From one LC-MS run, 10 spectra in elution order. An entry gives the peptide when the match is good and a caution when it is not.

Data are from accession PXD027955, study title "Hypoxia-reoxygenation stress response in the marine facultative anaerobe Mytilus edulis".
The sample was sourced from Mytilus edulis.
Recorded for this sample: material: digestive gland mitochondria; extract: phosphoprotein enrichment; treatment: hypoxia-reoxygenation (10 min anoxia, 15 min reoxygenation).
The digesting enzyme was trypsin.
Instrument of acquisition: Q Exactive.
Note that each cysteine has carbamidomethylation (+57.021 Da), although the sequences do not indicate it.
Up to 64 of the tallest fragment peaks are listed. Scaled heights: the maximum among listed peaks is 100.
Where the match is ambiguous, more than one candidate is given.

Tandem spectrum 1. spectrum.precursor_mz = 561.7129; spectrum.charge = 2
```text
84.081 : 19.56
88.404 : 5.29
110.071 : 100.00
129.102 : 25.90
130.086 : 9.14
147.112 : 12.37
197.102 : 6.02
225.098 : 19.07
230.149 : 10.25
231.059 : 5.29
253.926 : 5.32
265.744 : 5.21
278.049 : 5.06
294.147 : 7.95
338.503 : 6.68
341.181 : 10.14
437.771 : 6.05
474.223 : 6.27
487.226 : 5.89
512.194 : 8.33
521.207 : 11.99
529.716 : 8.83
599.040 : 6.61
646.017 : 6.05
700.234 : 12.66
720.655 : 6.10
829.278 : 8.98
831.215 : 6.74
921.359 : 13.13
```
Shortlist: unidentified

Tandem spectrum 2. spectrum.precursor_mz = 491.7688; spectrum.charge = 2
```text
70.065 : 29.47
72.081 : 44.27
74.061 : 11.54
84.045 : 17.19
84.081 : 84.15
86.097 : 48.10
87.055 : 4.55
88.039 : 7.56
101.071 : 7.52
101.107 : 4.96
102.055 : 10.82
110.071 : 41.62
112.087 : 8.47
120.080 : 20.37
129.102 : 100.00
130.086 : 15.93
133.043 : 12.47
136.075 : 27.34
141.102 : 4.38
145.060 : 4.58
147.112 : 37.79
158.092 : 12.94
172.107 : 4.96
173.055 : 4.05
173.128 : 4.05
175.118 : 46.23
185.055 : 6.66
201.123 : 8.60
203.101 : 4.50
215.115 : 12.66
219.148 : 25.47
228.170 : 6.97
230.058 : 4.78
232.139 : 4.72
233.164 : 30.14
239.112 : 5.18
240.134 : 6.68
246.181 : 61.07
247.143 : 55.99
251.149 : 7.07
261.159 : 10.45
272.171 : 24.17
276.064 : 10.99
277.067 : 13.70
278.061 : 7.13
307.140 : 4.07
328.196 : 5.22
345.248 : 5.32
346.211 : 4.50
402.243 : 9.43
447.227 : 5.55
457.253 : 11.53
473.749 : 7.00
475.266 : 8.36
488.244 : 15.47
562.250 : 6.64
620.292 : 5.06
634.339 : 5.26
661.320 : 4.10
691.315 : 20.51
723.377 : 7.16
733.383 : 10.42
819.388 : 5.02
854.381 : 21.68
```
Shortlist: unidentified

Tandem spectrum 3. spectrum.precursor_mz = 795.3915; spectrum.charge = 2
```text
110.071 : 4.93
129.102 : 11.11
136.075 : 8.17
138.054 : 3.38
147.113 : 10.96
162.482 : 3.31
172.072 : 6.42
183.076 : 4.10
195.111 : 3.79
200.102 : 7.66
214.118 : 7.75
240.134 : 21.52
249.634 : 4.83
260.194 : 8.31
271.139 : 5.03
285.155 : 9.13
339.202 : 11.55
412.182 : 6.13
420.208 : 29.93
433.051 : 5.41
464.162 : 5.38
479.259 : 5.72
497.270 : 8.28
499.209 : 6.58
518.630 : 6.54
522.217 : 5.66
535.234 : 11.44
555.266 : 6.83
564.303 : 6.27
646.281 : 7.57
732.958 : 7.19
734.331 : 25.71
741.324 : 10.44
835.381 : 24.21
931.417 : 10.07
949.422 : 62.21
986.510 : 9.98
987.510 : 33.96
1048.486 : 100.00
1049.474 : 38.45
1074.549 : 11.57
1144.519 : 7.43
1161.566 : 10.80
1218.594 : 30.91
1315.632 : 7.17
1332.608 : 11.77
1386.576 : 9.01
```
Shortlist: no peptide assigned

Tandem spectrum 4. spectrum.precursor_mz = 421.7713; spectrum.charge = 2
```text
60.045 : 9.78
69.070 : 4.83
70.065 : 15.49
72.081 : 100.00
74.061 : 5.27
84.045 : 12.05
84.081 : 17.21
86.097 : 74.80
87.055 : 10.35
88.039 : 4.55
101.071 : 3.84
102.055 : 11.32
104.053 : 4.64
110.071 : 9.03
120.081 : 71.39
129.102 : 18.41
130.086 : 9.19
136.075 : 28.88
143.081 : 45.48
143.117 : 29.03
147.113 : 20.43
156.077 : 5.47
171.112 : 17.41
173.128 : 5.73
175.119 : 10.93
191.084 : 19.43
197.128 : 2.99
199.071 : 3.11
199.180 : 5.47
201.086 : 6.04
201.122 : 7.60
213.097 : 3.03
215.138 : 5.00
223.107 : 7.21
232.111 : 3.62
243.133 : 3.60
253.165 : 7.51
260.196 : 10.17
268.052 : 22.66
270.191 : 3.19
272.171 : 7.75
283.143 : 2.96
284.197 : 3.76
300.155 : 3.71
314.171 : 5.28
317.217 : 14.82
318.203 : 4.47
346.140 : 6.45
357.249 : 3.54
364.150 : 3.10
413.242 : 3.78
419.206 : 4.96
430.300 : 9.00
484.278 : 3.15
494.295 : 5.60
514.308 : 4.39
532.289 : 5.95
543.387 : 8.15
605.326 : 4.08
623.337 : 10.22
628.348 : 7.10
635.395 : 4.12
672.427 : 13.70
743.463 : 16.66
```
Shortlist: unidentified

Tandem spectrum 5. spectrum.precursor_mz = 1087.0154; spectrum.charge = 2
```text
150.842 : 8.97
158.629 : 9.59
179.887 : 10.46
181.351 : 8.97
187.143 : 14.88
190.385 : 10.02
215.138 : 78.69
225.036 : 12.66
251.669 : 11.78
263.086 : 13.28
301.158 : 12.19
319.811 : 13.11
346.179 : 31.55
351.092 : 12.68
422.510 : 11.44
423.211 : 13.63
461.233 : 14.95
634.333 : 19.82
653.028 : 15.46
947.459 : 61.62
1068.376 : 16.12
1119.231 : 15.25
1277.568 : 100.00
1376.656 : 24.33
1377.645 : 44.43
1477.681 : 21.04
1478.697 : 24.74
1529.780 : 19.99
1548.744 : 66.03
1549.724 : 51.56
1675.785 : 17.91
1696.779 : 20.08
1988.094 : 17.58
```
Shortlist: unknown

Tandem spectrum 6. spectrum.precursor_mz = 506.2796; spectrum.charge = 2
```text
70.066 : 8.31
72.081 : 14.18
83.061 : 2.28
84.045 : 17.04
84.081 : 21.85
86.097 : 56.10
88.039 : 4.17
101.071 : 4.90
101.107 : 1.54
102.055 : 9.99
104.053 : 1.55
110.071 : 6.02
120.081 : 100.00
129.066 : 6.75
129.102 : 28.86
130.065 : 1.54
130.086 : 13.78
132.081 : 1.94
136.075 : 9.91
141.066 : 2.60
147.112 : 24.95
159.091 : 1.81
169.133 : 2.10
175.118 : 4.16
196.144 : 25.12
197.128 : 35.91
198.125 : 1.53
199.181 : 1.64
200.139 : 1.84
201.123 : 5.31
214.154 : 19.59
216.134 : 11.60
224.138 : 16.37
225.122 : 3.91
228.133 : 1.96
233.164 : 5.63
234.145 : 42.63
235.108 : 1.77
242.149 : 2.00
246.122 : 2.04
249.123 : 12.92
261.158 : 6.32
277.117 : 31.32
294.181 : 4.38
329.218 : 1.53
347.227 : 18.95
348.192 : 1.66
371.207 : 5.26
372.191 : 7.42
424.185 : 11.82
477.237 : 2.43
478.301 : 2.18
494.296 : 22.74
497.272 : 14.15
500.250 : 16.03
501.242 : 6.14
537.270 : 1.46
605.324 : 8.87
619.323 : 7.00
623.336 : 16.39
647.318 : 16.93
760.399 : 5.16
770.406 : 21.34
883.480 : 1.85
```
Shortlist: no confident match

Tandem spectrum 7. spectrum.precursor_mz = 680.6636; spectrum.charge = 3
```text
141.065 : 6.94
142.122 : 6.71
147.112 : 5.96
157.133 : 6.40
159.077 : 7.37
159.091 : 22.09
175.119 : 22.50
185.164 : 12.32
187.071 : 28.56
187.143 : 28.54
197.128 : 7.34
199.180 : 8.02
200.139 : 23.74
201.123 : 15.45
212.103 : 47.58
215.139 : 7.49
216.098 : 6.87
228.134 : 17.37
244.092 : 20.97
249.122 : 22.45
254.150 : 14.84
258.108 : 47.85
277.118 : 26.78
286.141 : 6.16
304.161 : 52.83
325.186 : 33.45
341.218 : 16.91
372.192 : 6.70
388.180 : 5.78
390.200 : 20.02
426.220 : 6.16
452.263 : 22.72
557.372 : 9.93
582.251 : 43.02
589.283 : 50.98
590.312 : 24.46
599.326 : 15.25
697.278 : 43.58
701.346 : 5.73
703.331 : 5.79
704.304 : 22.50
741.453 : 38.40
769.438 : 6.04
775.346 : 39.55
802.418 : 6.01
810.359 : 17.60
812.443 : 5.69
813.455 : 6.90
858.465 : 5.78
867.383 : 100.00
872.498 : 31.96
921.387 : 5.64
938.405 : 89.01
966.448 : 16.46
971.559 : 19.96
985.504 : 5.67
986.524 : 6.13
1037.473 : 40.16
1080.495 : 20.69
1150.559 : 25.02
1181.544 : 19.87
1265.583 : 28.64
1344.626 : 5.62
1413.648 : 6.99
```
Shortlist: none found
Several fragments fit a peptide of similar m/z: ADALPNIYTNVGLDYDER, 3+, precursor 680.33. Ions: 175.119 y1+, 187.071 b2+, 258.108 b3+, 304.161 y2+, 582.251 y4+, 697.278 y5+, 810.359 y6+, 867.383 y7+, 966.448 y8+, 1080.495 y9+, 1181.544 y10+

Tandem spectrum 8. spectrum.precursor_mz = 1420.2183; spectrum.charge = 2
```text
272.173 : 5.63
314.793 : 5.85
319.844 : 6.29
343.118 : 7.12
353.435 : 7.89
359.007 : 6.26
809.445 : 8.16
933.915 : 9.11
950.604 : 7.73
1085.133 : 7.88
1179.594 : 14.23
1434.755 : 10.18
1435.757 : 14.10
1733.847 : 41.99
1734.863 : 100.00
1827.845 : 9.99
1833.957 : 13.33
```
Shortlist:
- TEDIEAALYVPSDGVVAPSDLASTYVR selected as M+1 35%
Fragment annotation: 809.445 y7+, 1179.594 y11+, 1434.755 y14+, 1435.757 y14+ isotope, 1733.847 y17+, 1734.863 y17+ isotope

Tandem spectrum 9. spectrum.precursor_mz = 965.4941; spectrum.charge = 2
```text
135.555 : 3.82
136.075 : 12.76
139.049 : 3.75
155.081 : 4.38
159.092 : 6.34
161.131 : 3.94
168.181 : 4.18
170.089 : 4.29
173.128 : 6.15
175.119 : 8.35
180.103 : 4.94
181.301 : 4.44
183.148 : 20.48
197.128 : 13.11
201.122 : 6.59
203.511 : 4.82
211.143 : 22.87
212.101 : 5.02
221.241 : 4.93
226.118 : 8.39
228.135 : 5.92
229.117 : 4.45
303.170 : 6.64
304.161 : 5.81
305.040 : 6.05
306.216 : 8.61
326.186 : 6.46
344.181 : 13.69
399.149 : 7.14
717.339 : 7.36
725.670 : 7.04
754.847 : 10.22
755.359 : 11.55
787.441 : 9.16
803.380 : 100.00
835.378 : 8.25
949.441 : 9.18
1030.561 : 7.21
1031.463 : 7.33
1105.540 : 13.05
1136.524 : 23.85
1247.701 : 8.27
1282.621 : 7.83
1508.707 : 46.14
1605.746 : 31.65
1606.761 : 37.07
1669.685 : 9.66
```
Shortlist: no peptide assigned

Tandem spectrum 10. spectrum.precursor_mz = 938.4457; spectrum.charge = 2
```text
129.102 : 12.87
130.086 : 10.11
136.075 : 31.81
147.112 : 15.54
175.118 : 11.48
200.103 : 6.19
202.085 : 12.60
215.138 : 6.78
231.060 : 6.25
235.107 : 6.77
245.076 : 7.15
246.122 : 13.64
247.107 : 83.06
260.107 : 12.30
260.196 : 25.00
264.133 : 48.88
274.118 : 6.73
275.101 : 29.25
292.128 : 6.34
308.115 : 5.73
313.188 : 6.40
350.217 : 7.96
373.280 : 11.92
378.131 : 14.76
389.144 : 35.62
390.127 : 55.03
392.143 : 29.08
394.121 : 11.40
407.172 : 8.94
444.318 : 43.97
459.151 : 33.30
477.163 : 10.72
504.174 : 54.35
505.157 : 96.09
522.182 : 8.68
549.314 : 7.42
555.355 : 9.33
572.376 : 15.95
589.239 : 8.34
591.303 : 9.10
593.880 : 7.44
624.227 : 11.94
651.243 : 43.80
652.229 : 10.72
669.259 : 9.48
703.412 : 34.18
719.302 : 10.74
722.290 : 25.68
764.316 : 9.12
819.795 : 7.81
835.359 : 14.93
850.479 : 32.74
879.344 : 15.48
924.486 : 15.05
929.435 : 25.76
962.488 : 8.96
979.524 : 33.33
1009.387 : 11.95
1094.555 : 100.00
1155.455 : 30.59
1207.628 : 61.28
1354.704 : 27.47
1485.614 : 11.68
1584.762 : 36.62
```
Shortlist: none found